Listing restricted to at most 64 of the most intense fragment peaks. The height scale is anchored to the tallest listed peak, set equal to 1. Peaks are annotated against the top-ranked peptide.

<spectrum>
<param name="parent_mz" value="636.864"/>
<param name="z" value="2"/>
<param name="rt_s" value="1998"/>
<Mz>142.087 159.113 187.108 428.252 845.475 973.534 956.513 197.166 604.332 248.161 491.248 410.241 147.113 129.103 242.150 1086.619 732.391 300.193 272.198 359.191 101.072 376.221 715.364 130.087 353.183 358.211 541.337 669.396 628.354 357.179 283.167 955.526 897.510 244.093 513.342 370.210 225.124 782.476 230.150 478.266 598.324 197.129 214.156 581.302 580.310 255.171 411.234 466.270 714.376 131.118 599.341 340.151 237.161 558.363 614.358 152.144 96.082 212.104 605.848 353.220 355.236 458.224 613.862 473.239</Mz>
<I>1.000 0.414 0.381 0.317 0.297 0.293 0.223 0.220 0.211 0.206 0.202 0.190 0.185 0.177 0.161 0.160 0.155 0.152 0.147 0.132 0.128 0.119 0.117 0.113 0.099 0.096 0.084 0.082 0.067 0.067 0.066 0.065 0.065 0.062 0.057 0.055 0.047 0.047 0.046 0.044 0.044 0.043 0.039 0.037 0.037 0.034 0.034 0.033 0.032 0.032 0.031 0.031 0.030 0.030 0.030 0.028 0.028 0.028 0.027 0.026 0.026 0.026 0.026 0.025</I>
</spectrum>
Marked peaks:
101.072: imm(Q)
129.103: y_1-H2O
130.087: y_1-NH3
147.113: y_1
159.113: a_1
214.156: internal-LQ-CO
230.150: y_2-H2O
242.150: internal-LQ
244.093: internal-DQ
248.161: y_2
272.198: a_2
283.167: b_2-NH3
300.193: b_2
355.236: internal-LQL
357.179: internal-QLD
358.211: y_3-H2O
359.191: y_3-NH3
370.210: internal-QLQ
376.221: y_3
410.241: b_3-H2O
428.252: b_3
458.224: internal-LDQT
473.239: y_4-H2O
478.266: y_8-H2O++
491.248: y_4
513.342: a_4
541.337: b_4
604.332: y_5
628.354: precursor-NH3++
669.396: b_5
714.376: y_6-H2O
715.364: y_6-NH3
732.391: y_6
782.476: b_6
845.475: y_7
897.510: b_7
955.526: y_8-H2O
956.513: y_8-NH3
973.534: y_8
1086.619: y_9
Proposed sequence: K[Carboxymethyl]LQLQLDQTK
How sure: 70%
Measured neutral mass: 1271.713 Da

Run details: Sample source (organism): Dictyostelium discoideum. Protease for the digest: trypsin. Recorded with HCD fragmentation (instrument: Q Exactive).